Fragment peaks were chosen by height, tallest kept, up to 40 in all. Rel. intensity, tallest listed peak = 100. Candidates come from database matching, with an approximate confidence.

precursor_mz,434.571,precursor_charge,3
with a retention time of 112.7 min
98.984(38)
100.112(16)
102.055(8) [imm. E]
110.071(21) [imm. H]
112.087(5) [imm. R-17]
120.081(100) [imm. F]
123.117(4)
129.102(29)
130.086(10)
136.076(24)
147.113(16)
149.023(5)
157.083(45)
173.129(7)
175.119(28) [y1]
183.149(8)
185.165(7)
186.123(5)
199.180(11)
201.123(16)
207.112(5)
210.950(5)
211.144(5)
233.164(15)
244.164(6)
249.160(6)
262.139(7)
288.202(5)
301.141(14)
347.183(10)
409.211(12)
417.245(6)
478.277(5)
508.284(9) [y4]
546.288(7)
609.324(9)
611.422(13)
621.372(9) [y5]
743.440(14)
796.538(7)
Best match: FPLEGHIVSFR
ID confidence: 0.90
Mods: none
Formula: C62H92N16O15
Calculated monoisotopic mass: 1300.6928 Da
Intensity explained: 32%
Bonds covered: 3 of 10
Precursor neutral mass: 1300.691 Da
Order not shown by the fragments: F1-H6, V8-F10

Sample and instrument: The sample was obtained from Schistosoma mansoni. The sample: material: male posterior third (back end); time: adult, 45 days after mouse infection; sex: male. Enzymatic digestion was performed using trypsin.